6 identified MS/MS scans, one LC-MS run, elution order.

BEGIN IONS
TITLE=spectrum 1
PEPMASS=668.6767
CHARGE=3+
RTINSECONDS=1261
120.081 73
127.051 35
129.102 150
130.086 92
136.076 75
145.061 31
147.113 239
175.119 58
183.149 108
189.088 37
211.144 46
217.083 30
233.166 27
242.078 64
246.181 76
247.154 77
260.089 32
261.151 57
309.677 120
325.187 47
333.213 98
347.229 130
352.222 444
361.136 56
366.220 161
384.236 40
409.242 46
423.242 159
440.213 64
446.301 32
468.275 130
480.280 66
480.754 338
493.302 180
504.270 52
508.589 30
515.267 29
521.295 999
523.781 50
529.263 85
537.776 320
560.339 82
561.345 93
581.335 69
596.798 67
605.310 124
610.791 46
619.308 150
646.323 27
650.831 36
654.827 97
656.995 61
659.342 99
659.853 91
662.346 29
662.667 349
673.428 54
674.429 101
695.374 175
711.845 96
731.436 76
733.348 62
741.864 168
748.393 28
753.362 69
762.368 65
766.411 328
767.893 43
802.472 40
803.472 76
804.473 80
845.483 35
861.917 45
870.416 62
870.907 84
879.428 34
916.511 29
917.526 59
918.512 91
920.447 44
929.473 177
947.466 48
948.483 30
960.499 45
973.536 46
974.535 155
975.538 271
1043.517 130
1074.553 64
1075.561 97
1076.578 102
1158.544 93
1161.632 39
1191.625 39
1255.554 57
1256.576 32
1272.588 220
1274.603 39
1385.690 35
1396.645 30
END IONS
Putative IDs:
1. IRNHPLNDNYANTFSVK via the M+1 peak (99%)
Monoisotopic mass: 2002.0021 Da
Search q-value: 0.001
Interpreted peaks:
| m/z | ion |
|---|---|
| 147.113 | y1 +K |
| 246.181 | y2 +V |
| 333.213 | y3 +S |
| 480.280 | y4 +F |
| 581.335 | y5 +T |
| 695.374 | y6 +N |
| 766.411 | y7 +A |
| 929.473 | y8 +Y |
| 1043.517 | y9 +N |
| 1158.544 | y10 +D |
| 1272.588 | y11 +N |
| 741.864 | y13++ +PL |
| 384.236 | b3 +IRN |
| 521.295 | b4 +H |
| 261.151 | b4++ |
| 309.677 | b5++ +P |
| 731.436 | b6 +L |
| 366.220 | b6++ |
| 845.483 | b7 +N |
| 423.242 | b7++ |
| 960.499 | b8 +D |
| 480.754 | b8++ |
| 1074.553 | b9 +N |
| 537.776 | b9++ |
| 619.308 | b10++ +Y |
| 654.827 | b11++ +A |
| 711.845 | b12++ +N |
| 762.368 | b13++ +T |
| 879.428 | b15++ +FS |
| 129.102 | y1-H2O |
| 130.086 | y1-NH3 |
| 748.393 | y7-H2O |
| 1255.554 | y11-NH3 |
| 733.348 | y13-NH3++ |
| 504.270 | b4-NH3 |
| 529.263 | b9-NH3++ |
| 610.791 | b10-NH3++ |
| 753.362 | b13-H2O++ |
| 870.416 | b15-H2O++ |
| 870.907 | b15-NH3++ |
| 920.447 | b16-NH3++ |
| 493.302 | a4 |
| 662.346 | precursor-H2O+++ |
| 662.667 | precursor-NH3+++ |
| 183.149 | int PL-CO |
| 211.144 | int PL |
| 325.187 | int PLN |
| 440.213 | int PLND |
| 120.081 | immonium F |
| 136.076 | immonium Y |
| 1075.561 | b9 13C |

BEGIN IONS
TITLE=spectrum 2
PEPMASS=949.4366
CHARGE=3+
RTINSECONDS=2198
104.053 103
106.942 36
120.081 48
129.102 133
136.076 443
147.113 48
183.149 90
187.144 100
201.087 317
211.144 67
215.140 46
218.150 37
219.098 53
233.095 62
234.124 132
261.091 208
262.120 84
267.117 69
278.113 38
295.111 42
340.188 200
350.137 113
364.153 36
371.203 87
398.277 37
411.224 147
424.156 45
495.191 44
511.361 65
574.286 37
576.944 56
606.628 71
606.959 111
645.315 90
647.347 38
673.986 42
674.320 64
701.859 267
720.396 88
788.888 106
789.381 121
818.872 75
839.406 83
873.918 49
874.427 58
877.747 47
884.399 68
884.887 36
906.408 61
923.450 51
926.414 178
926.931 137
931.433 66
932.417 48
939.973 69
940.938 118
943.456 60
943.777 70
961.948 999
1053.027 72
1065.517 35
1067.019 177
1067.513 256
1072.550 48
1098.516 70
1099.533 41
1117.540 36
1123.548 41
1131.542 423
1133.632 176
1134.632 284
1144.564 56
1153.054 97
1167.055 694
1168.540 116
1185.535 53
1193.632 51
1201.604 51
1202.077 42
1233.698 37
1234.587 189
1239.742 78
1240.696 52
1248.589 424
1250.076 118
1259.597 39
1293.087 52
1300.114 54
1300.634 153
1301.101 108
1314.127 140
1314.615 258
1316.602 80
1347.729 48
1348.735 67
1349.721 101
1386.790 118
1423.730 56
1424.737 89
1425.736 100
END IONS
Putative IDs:
1. RVDEAYGDRNLIC[+71.0371]TC[+71.0371]APIEAYMEA via the M+1 peak (90%)
Interpreted peaks:
| m/z | ion |
|---|---|
| 219.098 | y2 +EA |
| 350.137 | y3 +M |
| 371.203 | b3 +RVD |
| 906.408 | b8 |
| 645.315 | b11++ +RNL |
| 701.859 | b12++ +I |
| 788.888 | b13++ +C[+71.0371] |
| 839.406 | b14++ +T |
| 961.948 | b16++ +C[+71.0371]A |
| 1067.019 | b18++ +PI |
| 1131.542 | b19++ +E |
| 1167.055 | b20++ +A |
| 1248.589 | b21++ +Y |
| 1314.127 | b22++ +M |
| 201.087 | y2-H2O |
| 495.191 | y4-H2O |
| 120.081 | b2-NH3++ |
| 183.149 | int PI-CO |
| 211.144 | int PI |
| 233.095 | int ME-CO |
| 261.091 | int ME |
| 267.117 | int YM-CO |
| 295.111 | int YM |
| 340.188 | int PIE |
| 364.153 | int EAY |
| 411.224 | int APIE |
| 424.156 | int YME |
| 574.286 | int PIEAY |
| 104.053 | immonium M |
| 136.076 | immonium Y |
| 1067.513 | b18++ 13C |

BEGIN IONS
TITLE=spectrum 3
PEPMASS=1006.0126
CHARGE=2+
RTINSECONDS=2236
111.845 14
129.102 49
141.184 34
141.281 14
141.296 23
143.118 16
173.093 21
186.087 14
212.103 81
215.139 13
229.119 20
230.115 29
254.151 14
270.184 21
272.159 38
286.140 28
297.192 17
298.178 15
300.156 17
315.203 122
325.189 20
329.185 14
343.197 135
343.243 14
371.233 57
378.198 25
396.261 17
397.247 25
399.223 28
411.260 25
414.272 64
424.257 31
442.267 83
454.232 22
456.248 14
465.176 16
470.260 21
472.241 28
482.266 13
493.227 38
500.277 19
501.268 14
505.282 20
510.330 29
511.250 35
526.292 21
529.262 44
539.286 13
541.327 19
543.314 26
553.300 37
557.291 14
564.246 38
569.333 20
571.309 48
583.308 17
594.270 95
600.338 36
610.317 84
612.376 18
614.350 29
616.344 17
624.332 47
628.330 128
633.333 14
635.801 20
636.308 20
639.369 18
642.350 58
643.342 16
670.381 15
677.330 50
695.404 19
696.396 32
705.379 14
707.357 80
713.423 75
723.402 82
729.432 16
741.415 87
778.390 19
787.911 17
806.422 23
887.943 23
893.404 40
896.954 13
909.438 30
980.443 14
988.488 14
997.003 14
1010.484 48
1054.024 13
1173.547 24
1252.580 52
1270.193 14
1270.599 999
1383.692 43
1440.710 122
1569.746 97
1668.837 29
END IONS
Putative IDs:
1. ATGLVEGIPYTCVITDSSGK (90%)
Interpreted peaks:
| m/z | ion |
|---|---|
| 378.198 | y4 |
| 493.227 | y5 +D |
| 594.270 | y6 +T |
| 707.357 | y7 +I |
| 806.422 | y8 +V |
| 909.438 | y9 +C |
| 1010.484 | y10 +T |
| 1173.547 | y11 +Y |
| 1270.599 | y12 +P |
| 635.801 | y12++ |
| 1383.692 | y13 +I |
| 1440.710 | y14 +G |
| 1569.746 | y15 +E |
| 1668.837 | y16 +V |
| 173.093 | b2 +AT |
| 230.115 | b3 +G |
| 343.197 | b4 +L |
| 442.267 | b5 +V |
| 571.309 | b6 +E |
| 628.330 | b7 +G |
| 741.415 | b8 +I |
| 129.102 | y1-H2O |
| 1252.580 | y12-H2O |
| 212.103 | b3-H2O |
| 325.189 | b4-H2O |
| 424.257 | b5-H2O |
| 553.300 | b6-H2O |
| 610.317 | b7-H2O |
| 723.402 | b8-H2O |
| 315.203 | a4 |
| 414.272 | a5 |
| 543.314 | a6 |
| 600.338 | a7 |
| 713.423 | a8 |
| 997.003 | precursor-H2O++ |
| 215.139 | int IT |
| 229.119 | int VE |
| 254.151 | int TGL-H2O |
| 270.184 | int GLV |
| 272.159 | int TGL |
| 286.140 | int VEG |
| 300.156 | int EGI |
| 399.223 | int GLVE |
| 564.246 | int PYTCV |
| 677.330 | int PYTCVI |
| 636.308 | y12++ 13C |

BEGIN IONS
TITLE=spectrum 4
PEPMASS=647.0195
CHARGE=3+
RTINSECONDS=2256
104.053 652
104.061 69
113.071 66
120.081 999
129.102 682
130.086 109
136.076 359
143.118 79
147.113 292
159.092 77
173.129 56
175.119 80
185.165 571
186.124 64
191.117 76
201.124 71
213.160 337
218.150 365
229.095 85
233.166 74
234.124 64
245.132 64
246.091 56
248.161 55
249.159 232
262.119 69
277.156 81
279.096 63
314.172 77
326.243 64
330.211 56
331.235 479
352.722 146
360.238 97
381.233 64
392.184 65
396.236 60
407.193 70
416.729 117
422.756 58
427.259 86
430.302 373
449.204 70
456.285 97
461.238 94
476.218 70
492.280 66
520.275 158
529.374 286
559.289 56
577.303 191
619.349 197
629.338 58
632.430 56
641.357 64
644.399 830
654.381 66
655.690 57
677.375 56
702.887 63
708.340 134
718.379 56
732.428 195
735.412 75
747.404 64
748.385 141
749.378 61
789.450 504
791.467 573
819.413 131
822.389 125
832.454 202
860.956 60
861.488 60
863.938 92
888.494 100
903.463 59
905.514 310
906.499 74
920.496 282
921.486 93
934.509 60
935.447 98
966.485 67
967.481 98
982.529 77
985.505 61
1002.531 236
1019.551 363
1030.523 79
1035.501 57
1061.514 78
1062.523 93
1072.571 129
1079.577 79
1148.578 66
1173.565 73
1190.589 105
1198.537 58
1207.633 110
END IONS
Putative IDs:
1. VLKDYLGMNNFDVVLAK (99%)
Monoisotopic mass: 1938.0285 Da
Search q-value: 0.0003
Specificity: one end was not made by the enzyme
Interpreted peaks:
| m/z | ion |
|---|---|
| 147.113 | y1 +K |
| 218.150 | y2 +A |
| 331.235 | y3 +L |
| 430.302 | y4 +V |
| 529.374 | y5 +V |
| 644.399 | y6 +D |
| 791.467 | y7 +F |
| 396.236 | y7++ |
| 905.514 | y8 +N |
| 1019.551 | y9 +N |
| 1207.633 | y11 +GM |
| 863.938 | y15++ |
| 213.160 | b2 +VL |
| 456.285 | b4 +KD |
| 619.349 | b5 +Y |
| 732.428 | b6 +L |
| 789.450 | b7 +G |
| 920.496 | b8 +M |
| 1148.578 | b10 +NN |
| 129.102 | y1-H2O |
| 130.086 | y1-NH3 |
| 201.124 | y2-NH3 |
| 888.494 | y8-NH3 |
| 1002.531 | y9-NH3 |
| 1190.589 | y11-NH3 |
| 903.463 | b8-NH3 |
| 185.165 | a2 |
| 229.095 | int NN |
| 234.124 | int NF-CO |
| 246.091 | int MN |
| 249.159 | int YL-CO |
| 262.119 | int NF |
| 277.156 | int YL |
| 279.096 | int DY |
| 314.172 | int DVV |
| 392.184 | int DYL |
| 407.193 | int KDY |
| 449.204 | int DYLG |
| 461.238 | int FDVV |
| 476.218 | int NFDV |
| 520.275 | int LKDY |
| 104.053 | immonium M |
| 120.081 | immonium F |
| 136.076 | immonium Y |

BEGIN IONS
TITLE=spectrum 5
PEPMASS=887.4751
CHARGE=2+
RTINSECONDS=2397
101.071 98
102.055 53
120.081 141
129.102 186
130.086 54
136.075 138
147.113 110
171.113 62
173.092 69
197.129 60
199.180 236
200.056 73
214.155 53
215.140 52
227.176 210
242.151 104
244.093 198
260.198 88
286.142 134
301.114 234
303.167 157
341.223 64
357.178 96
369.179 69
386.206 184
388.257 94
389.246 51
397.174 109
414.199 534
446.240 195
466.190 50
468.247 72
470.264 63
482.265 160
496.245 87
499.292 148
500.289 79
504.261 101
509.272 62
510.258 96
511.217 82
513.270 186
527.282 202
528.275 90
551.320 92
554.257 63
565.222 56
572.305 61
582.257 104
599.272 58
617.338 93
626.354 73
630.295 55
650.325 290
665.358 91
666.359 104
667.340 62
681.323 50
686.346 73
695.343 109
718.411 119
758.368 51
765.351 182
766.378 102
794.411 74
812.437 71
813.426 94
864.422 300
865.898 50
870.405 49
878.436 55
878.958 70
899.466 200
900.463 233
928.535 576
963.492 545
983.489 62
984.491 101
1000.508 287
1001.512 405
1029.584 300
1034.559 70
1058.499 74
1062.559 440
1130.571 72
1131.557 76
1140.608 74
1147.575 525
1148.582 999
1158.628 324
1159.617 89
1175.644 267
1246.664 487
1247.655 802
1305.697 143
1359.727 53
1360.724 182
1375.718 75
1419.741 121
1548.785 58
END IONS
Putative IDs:
1. IGDQLVFTSFNYQIK via the M+1 peak (90%)
Monoisotopic mass: 1771.9145 Da
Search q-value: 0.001
Interpreted peaks:
| m/z | ion |
|---|---|
| 147.113 | y1 +K |
| 260.198 | y2 +I |
| 388.257 | y3 +Q |
| 551.320 | y4 +Y |
| 665.358 | y5 +N |
| 812.437 | y6 +F |
| 899.466 | y7 +S |
| 1000.508 | y8 +T |
| 1147.575 | y9 +F |
| 1246.664 | y10 +V |
| 1359.727 | y11 +L |
| 171.113 | b2 +IG |
| 286.142 | b3 +D |
| 414.199 | b4 +Q |
| 527.282 | b5 +L |
| 626.354 | b6 +V |
| 129.102 | y1-H2O |
| 130.086 | y1-NH3 |
| 983.489 | y8-NH3 |
| 1130.571 | y9-NH3 |
| 397.174 | b4-NH3 |
| 509.272 | b5-H2O |
| 510.258 | b5-NH3 |
| 386.206 | a4 |
| 499.292 | a5 |
| 878.436 | precursor-NH3++ |
| 301.114 | int GDQ |
| 357.178 | int DQL |
| 101.071 | immonium Q |
| 120.081 | immonium F |
| 136.075 | immonium Y |
| 666.359 | y5 13C |
| 900.463 | y7 13C |
| 984.491 | y8-NH3 13C |
| 1001.512 | y8 13C |
| 1148.582 | y9 13C |
| 1360.724 | y11 13C |

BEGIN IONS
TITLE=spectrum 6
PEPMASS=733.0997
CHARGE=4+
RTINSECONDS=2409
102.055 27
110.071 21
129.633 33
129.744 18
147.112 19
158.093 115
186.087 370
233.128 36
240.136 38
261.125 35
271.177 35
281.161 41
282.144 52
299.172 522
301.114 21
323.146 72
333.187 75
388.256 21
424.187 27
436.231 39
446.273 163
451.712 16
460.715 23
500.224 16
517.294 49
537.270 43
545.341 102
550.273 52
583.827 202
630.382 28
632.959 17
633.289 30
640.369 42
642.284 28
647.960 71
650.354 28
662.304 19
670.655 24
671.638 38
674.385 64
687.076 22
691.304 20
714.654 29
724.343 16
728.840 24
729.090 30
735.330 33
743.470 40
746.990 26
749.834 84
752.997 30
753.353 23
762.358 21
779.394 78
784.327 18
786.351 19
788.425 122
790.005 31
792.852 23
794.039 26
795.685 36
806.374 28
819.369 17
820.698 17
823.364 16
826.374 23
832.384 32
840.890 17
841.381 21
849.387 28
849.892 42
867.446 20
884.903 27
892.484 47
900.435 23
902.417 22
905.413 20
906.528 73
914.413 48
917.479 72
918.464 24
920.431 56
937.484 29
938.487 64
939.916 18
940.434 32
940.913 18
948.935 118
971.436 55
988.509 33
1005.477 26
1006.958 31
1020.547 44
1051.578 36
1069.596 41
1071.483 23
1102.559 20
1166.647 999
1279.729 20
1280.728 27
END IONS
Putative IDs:
1. ANHINPDGTLGAALDISENAENEVIASR + a potassium ion in place of a proton (+37.956 Da) (site open) (90%)
Interpreted peaks:
| m/z | ion |
|---|---|
| 333.187 | y3 +ASR |
| 446.273 | y4 +I |
| 545.341 | y5 +V |
| 674.385 | y6 +E |
| 788.425 | y7 +N |
| 917.479 | y8 +E |
| 988.509 | y9 +A |
| 1102.559 | y10 +N |
| 792.852 | y14++ |
| 849.387 | y15++ +L |
| 884.903 | y16++ +A |
| 948.935 | y18++ +GA |
| 1005.477 | y19++ +L |
| 186.087 | b2 +AN |
| 323.146 | b3 +H |
| 436.231 | b4 +I |
| 550.273 | b5 +N |
| 762.358 | b7 +PD |
| 819.369 | b8 +G |
| 920.431 | b9 +T |
| 460.715 | b9++ |
| 749.834 | b15++ |
| 806.374 | b16++ +I |
| 849.892 | b17++ +S |
| 914.413 | b18++ +E |
| 971.436 | b19++ +N |
| 1006.958 | b20++ +A |
| 1071.483 | b21++ +E |
| 900.435 | y8-NH3 |
| 784.327 | y14-NH3++ |
| 939.916 | y18-H2O++ |
| 940.434 | y18-NH3++ |
| 902.417 | b9-H2O |
| 451.712 | b9-H2O++ |
| 840.890 | b17-H2O++ |
| 841.381 | b17-NH3++ |
| 905.413 | b18-H2O++ |
| 158.093 | a2 |
| 728.840 | precursor-NH3++++ |
| 102.055 | immonium E |
| 110.071 | immonium H |
| 729.090 | precursor-NH3++++ 13C |

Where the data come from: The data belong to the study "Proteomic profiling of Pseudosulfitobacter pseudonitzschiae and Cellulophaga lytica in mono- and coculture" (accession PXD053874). Species in the dataset: Cellulophaga lytica and Pseudosulfitobacter pseudonitzschiae. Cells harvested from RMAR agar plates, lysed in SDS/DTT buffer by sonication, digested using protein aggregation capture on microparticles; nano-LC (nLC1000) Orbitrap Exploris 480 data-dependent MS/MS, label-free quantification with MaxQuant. Conditions of this sample: material: cells from agar colonies; medium: RMAR agar (1.2% agar). Digest: trypsin. The spectra come from Orbitrap Exploris 480, and fragmentation was by HCD.